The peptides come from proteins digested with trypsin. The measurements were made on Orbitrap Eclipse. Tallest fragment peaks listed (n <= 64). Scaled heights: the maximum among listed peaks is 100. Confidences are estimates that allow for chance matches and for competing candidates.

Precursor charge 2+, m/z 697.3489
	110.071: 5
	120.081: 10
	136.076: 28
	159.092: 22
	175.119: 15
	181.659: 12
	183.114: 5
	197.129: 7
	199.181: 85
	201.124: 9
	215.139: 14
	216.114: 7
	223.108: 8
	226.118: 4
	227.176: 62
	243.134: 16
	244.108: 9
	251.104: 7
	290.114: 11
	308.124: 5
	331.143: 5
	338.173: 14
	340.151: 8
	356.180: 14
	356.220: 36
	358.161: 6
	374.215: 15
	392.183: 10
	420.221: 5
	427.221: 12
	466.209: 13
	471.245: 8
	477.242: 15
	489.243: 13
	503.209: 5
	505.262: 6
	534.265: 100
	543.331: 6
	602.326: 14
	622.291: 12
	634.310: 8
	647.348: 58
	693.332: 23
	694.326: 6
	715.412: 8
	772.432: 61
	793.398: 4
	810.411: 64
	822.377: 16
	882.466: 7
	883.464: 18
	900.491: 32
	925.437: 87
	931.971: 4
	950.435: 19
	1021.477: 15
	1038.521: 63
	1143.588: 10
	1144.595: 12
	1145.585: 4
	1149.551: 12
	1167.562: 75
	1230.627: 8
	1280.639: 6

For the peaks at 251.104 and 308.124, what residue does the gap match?
The spacing of 57.020 matches glycine (G), whose residue mass is 57.021.

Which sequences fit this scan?
YSGWQGLLDAQR
Estimated confidence: firm, 99%
Close rivals: nothing close

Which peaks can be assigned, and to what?
imm Y (136.076), imm W (159.092), y1 (175.119), a2 (223.108), b2 (251.104), b3-H2O (290.114), b3 (308.124), internal SGW (331.143), y3 (374.215), y4 (489.243), y5 (602.326), y6 (715.412), y7 (772.432), y8-NH3 (883.464), y8 (900.491), y10 (1143.588), y10 M+1 (1144.595), y11 (1230.627)
Probably mixed in: LLELDYLGGSGTR [z=2] - b2 (227.176), b3 (356.220), y4 (420.221), y5 (477.242), y6 (534.265), y7 (647.348), y8 (810.411), y9 (925.437), y10 (1038.521), y11 (1167.562)